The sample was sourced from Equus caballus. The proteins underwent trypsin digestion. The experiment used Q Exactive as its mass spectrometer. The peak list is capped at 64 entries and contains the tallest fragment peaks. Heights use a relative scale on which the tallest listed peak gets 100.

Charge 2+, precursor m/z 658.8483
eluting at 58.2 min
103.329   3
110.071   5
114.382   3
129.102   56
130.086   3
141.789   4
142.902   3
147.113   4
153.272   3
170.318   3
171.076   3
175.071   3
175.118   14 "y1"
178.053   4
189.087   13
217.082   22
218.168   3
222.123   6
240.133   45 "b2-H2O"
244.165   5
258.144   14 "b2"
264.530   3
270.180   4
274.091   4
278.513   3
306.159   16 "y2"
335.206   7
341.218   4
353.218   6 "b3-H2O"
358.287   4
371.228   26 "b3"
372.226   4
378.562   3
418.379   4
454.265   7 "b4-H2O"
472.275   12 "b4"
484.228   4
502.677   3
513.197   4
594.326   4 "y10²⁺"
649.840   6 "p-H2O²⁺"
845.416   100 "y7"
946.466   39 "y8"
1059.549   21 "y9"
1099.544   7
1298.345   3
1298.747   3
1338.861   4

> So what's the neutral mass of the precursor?
By the relation M = (m/z − 1.00728) × 2, M is 1315.682 Da.

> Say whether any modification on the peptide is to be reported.
No, nothing to report.

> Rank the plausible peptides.
- EKLTPLAEEMR [99%]